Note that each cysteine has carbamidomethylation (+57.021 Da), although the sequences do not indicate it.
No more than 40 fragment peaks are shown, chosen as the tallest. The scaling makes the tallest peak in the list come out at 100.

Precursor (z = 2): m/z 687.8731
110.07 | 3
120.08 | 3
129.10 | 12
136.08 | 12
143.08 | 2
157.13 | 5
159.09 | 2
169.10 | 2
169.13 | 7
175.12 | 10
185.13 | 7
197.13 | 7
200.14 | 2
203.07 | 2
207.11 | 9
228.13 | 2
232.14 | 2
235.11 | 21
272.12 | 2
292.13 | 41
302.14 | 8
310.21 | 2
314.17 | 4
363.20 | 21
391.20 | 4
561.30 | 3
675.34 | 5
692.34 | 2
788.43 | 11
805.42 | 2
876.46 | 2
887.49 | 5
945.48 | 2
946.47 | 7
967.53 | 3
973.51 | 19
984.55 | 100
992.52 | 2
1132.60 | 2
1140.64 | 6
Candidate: YAGVPVLNGLTDR - high, 99%
Monoisotopic mass: 1373.7303 Da | Observed mass: 1373.732 Da
Assignments:
136.08  imm. Y
169.13  int. VP-CO
175.12  y1
197.13  int. VP
200.14  int. LN-CO
207.11  a2
228.13  int. LN
235.11  b2
292.13  b3
310.21  int. PVL
363.20  a4
391.20  b4
561.30  y5
675.34  y6
788.43  y7
887.49  y8
967.53  b10-NH3
984.55  b10
1140.64  y11

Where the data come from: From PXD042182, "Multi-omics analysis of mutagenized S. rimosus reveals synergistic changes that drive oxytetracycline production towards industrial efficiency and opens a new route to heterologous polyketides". The sample under study is from Streptomyces rimosus subsp. rimosus. Proteins were subjected to digestion with trypsin. Instrument for these spectra: Q Exactive HF. Multiply charged fragments may be listed at their singly charged m/z, since the data were charge-deconvoluted.